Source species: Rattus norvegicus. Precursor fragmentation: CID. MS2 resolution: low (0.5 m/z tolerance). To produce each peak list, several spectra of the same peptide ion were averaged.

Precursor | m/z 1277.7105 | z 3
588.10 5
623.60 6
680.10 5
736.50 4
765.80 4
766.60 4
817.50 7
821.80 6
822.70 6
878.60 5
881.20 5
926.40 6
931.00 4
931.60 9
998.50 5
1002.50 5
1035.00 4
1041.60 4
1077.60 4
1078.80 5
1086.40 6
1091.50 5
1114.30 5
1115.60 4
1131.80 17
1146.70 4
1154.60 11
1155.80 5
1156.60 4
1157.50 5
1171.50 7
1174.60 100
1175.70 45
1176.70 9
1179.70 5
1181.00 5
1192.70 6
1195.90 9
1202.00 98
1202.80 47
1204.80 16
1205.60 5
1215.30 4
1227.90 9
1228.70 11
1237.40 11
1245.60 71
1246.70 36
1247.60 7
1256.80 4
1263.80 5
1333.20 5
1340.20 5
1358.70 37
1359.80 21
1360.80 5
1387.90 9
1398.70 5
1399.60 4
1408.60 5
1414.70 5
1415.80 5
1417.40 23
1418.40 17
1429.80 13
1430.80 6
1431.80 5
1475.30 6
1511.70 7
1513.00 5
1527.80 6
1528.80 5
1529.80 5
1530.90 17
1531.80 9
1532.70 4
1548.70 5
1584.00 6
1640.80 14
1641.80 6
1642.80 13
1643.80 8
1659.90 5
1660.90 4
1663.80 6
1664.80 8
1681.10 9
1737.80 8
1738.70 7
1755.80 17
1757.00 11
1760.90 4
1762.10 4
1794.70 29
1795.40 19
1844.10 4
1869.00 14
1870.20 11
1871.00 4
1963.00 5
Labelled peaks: {"1174.60": "y10", "1202.00": "b21^2", "1245.60": "y11", "1175.70": "y10 M+1", "1358.70": "y12", "1246.70": "y11 M+1", "1794.70": "b32^2", "1417.40": "y25^2", "1359.80": "y12 M+1", "1131.80": "y30^3", "1530.90": "y14", "1755.80": "b15", "1869.00": "b16", "1640.80": "y29^2", "1429.80": "y13", "1642.80": "b14", "1154.60": "b10", "1870.20": "b16 M+1", "1757.00": "b15 M+1", "1237.40": "b22^2", "1531.80": "y14 M+1", "1643.80": "b14 M+1", "817.50": "y7", "1511.70": "b13", "1430.80": "y13 M+1", "1663.80": "b30^2", "1584.00": "y28^2", "1659.90": "y15", "998.50": "b9", "1398.70": "b12", "1963.00": "y18", "1762.10": "y16 M+1", "1077.60": "y9", "736.50": "b7", "1760.90": "y16", "1660.90": "y15 M+1", "1399.60": "b12 M+1"}
Proposed sequence: LDPLIIAFDRPFLMIISDTETAIAPFLAKIFNPK
Probability correct: 0.99
PTMs: none; Theoretical neutral mass: 3830.1096 Da; Intensity explained: 62%; Source protein: Serine protease inhibitor A3N (Serpina3n, P09006); Species: Rattus norvegicus